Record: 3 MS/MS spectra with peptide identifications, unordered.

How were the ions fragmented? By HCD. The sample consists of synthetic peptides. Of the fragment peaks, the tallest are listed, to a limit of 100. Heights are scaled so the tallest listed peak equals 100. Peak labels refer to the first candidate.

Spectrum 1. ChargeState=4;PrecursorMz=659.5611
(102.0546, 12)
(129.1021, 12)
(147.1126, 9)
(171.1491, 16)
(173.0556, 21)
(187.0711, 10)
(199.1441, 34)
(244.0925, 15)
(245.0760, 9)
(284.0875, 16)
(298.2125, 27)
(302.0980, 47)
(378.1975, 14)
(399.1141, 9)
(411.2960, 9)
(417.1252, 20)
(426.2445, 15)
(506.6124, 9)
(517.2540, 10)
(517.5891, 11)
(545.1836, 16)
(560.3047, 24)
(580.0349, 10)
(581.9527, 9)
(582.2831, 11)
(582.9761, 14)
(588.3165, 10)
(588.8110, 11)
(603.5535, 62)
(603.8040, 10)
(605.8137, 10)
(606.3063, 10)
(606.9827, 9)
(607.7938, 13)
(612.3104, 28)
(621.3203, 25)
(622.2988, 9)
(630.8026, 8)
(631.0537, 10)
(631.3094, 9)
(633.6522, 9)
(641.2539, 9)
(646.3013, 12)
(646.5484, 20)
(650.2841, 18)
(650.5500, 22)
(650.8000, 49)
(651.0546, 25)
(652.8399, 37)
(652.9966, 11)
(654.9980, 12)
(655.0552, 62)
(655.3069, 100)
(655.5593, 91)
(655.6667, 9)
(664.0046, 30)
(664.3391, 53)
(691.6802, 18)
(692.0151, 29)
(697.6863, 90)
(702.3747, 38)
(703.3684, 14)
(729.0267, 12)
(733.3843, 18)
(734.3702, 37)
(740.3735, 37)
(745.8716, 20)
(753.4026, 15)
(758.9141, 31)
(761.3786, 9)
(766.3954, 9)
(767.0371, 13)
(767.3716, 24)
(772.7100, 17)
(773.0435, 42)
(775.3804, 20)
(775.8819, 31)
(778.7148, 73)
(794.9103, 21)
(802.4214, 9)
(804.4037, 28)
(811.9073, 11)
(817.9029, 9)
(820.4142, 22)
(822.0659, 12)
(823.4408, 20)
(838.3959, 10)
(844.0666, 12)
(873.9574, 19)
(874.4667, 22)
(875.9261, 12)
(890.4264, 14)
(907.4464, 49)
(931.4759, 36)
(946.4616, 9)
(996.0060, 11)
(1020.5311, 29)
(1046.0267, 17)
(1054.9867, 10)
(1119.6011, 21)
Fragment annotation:
y1 +K 147.1126
y13 2+ 703.3684
y16 2+ +VEL 873.9574
y16 3+ 582.9761
y17 2+ +D 931.4759
y17 3+ 621.3203
y18 3+ +Q 664.0046
y19 2+ +T 1046.0267
y19 3+ 697.6863
y20 3+ +Q 740.3735
y21 3+ +D 778.7148
y23 4+ +GE 630.8026
b2 +DG 173.0556
b3 +E 302.0980
b4 +D 417.1252
b5 +Q 545.1836
y1-H2O 129.1021
b3-H2O 284.0875
b4-H2O 399.1141
precursor-H2O 4+ 655.0552
precursor-NH3 4+ 655.3069
internal-AGD 244.0925
internal-TRPA 426.2445
imm. E 102.0546
y23 4+ 13C 631.0537
y23 4+ 13C2 631.3094
precursor-NH3 4+ 13C 655.5593
y18 3+ 13C 664.3391
y16 2+ 13C 874.4667
Candidates, best first: {"DGEDQTQDVELVETRPAGDGTFQK": "90%"}
Elemental formula: C109H171N31O45; Cleavages seen: 10 of 23; Residues the ladder does not order: V9-L11, V12-Q23

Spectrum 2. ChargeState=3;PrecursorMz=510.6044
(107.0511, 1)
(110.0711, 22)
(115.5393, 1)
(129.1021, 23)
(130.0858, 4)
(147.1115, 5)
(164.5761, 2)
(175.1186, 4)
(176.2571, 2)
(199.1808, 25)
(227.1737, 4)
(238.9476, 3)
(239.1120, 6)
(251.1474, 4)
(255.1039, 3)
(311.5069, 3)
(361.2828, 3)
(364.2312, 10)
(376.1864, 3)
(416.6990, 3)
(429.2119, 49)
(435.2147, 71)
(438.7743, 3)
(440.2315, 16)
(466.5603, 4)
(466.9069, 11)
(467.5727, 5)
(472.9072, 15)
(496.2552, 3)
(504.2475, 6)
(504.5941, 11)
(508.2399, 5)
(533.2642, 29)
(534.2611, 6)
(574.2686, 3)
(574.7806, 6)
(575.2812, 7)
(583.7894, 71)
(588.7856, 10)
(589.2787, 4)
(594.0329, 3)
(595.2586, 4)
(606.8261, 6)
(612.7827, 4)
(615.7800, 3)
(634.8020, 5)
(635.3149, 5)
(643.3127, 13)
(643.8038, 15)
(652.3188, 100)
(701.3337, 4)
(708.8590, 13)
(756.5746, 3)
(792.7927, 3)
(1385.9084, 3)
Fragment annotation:
y1 +R 175.1186
y5 2+ 376.1864
y6 2+ +K 440.2315
y8 2+ +GE 533.2642
y9 2+ +T 583.7894
y10 2+ +H 652.3188
y10 3+ 435.2147
y11 2+ +I 708.8590
y11 3+ 472.9072
b2 +II 227.1737
b3 +H 364.2312
y9-H2O 2+ 574.7806
y9-NH3 2+ 575.2812
y10-H2O 2+ 643.3127
y10-NH3 2+ 643.8038
a2 199.1808
precursor-H2O 3+ 504.5941
internal-HT 239.1120
internal-IH 251.1474
imm. H 110.0711
Candidates, best first: {"IIHTGEKPYRC(+57.02)R": "99%"}
Elemental formula: C66H108N22O18S; Cleavages seen: 7 of 11; Residues the ladder does not order: G5-E6, P8-C11

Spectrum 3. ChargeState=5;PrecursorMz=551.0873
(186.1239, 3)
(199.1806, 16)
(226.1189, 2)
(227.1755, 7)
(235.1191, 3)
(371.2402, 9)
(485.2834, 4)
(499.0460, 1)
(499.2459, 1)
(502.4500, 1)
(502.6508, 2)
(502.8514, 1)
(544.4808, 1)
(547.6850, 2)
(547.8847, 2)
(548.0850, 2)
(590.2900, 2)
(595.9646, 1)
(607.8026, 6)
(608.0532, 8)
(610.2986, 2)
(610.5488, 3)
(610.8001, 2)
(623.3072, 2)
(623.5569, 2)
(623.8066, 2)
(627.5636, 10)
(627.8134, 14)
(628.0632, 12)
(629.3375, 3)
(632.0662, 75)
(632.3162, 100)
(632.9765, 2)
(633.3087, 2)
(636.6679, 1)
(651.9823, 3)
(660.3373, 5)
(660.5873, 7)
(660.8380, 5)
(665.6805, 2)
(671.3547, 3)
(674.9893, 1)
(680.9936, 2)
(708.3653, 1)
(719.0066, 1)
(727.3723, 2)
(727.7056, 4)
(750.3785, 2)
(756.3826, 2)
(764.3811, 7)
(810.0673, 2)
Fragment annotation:
y3 +PVR 371.2402
y3 2+ 186.1239
y4 +N 485.2834
y6 +GS 629.3375
y20 3+ 764.3811
y21 3+ +H 810.0673
b2 +LL 227.1755
b16 3+ 636.6679
b17 3+ +S 665.6805
b18 3+ +Q 708.3653
b19 3+ +G 727.3723
b20 3+ +S 756.3826
a2 199.1806
precursor-NH3 5+ 547.6850
precursor-NH3 5+ 13C 547.8847
precursor-NH3 5+ 13C2 548.0850
b19 3+ 13C 727.7056
Candidates, best first: {"LLPHSEYSRPNRVPFNSQGSNPVR": "90%"}
Elemental formula: C120H187N39O36; Cleavages seen: 9 of 23; Residues the ladder does not order: S5-N16, P22-R24